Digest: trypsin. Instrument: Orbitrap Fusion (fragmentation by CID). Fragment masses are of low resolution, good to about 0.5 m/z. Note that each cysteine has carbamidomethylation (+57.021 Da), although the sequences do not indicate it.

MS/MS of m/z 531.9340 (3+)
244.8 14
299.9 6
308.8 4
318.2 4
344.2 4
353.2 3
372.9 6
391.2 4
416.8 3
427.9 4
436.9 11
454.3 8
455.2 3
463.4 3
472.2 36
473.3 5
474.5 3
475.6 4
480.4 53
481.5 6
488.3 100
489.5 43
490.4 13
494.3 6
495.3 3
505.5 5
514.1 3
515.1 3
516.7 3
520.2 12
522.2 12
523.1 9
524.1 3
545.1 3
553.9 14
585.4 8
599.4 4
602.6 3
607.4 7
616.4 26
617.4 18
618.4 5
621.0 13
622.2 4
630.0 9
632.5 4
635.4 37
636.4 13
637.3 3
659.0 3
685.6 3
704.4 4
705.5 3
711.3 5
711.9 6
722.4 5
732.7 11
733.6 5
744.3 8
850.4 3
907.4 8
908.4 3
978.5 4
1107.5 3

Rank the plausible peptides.
ATYWLSQGAQPSER 0.99

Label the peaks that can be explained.
244.8 (y_4++), 344.2 (y_6++), 372.9 (y_7++), 391.2 (y_3+), 436.9 (y_8++), 454.3 (b_8++), 480.4 (y_9++), 488.3 (y_4+), 494.3 (a_4+), 522.2 (b_4+), 553.9 (b_10++), 607.4 (a_5+), 616.4 (y_5+), 621.0 (y_11-H2O++), 630.0 (y_11++), 635.4 (b_5+), 636.4 (b_5+ isotope), 704.4 (b_6-H2O+), 711.3 (y_12++), 722.4 (b_6+), 744.3 (y_7+), 850.4 (b_7+), 907.4 (b_8+), 908.4 (b_8+ isotope), 978.5 (b_9+)

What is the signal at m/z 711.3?
m/z 711.3: y_12++, the last 12 residues (YWLSQGAQPSER), charge 2+.

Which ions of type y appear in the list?
y3, y4, y5, y6, y7, y8, y9, y11 and y12.

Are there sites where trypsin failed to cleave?
None were missed.